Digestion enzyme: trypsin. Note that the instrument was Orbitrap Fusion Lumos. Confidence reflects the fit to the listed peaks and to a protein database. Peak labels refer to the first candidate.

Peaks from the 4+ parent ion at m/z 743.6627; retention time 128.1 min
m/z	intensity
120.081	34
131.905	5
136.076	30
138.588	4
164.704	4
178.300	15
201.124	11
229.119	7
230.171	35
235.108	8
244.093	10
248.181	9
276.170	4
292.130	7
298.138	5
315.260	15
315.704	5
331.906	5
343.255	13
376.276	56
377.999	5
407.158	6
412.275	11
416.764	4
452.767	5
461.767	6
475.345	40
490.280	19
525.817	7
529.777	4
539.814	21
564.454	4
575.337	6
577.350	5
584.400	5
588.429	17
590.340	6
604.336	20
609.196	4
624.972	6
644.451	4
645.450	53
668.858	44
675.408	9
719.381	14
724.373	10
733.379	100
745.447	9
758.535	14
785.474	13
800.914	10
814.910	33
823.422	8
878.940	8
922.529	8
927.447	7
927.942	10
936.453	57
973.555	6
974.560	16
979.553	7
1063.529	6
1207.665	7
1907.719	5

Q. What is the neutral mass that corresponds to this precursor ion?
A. Using (m/z − 1.00728) × 4, the mass is 2970.622 Da.

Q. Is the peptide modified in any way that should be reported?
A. Yes, this peptide carries a TMT 6/10/11-plex tag on the N-terminus and a TMT 6/10/11-plex tag on K23.

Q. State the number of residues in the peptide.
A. 23 amino acid residues.

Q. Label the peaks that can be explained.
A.
136.08 → imm. Y
201.12 → int. VE-28
229.12 → int. VE
230.17 → intact tag
244.09 → int. QD
292.13 → int. YQ
315.26 → a1
343.26 → b1
376.28 → y1
407.16 → int. YQD
452.77 → b6-18^2
461.77 → b6^2
475.35 → y2
490.28 → b7^2
539.81 → b8^2
584.40 → b3
588.43 → y3
604.34 → b9^2
645.45 → y4
668.86 → b10^2
724.37 → b11-18^2
733.38 → b11^2
758.54 → y5
785.47 → b5
814.91 → b12^2
878.94 → b13^2
922.53 → b6
927.45 → b14-18^2
927.94 → b14-17^2
936.45 → b14^2
979.55 → b7
1207.67 → b9

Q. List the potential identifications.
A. [TMT6plex]-ILQNSHGVEEEYQDLASALGLVK[TMT6plex] (firm, 99%)

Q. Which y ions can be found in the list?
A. y1, y2, y3, y4 and y5.

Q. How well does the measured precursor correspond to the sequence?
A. A theoretical m/z of 743.6590 puts the error at +5.0 ppm.

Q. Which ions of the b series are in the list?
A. b1, b3, b5, b6, b7, b8, b9, b10, b11, b12, b13 and b14.